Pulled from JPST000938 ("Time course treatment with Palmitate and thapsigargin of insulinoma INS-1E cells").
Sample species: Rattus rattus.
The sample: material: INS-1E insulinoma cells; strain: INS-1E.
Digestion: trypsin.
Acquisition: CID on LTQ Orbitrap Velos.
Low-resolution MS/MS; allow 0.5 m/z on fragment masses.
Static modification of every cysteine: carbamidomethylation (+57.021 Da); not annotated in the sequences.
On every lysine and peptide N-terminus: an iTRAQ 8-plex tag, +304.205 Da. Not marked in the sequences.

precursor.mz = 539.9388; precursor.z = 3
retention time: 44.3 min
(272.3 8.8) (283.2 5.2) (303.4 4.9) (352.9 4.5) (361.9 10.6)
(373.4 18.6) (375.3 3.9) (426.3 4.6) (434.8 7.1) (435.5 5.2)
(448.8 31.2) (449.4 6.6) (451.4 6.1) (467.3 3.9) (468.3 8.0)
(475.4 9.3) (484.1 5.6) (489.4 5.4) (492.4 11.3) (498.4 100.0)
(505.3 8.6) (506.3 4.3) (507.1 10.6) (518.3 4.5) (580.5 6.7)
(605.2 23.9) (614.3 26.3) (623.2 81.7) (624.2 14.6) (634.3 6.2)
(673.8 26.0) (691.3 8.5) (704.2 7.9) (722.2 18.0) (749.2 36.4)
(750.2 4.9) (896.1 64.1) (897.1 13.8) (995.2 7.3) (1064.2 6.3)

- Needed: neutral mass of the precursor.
  1616.795 Da, found by subtracting 1.00728 from the m/z and multiplying the difference by 3.

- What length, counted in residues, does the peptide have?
  The peptide has 11 residues.

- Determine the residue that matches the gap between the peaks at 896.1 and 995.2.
  A gap of 99.1 fits valine (V), residue mass 99.1.

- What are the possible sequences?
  {"AEEDFVSYTPR": "99%"}

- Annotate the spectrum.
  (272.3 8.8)[y2] (283.2 5.2)[unknown] (303.4 4.9)[unknown] (352.9 4.5)[unknown] (361.9 10.6)[y6++]
(373.4 18.6)[y3] (375.3 3.9)[unknown] (426.3 4.6)[y7-H2O++] (434.8 7.1)[unknown] (435.5 5.2)[unknown]
(448.8 31.2)[b5++] (449.4 6.6)[unknown] (451.4 6.1)[unknown] (467.3 3.9)[unknown] (468.3 8.0)[unknown]
(475.4 9.3)[unknown] (484.1 5.6)[unknown] (489.4 5.4)[unknown] (492.4 11.3)[y8++] (498.4 100.0)[b6++]
(505.3 8.6)[b2] (506.3 4.3)[unknown] (507.1 10.6)[unknown] (518.3 4.5)[y4-H2O] (580.5 6.7)[unknown]
(605.2 23.9)[y5-H2O] (614.3 26.3)[b8-H2O++] (623.2 81.7)[y5 or b8++] (624.2 14.6)[unknown] (634.3 6.2)[b3]
(673.8 26.0)[b9++] (691.3 8.5)[unknown] (704.2 7.9)[y6-H2O] (722.2 18.0)[y6 or b10++] (749.2 36.4)[b4]
(750.2 4.9)[b4 13C] (896.1 64.1)[b5] (897.1 13.8)[b5 13C] (995.2 7.3)[b6] (1064.2 6.3)[unknown]

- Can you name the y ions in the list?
  y2, y3, y6 and y8.

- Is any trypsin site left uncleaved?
  None were missed.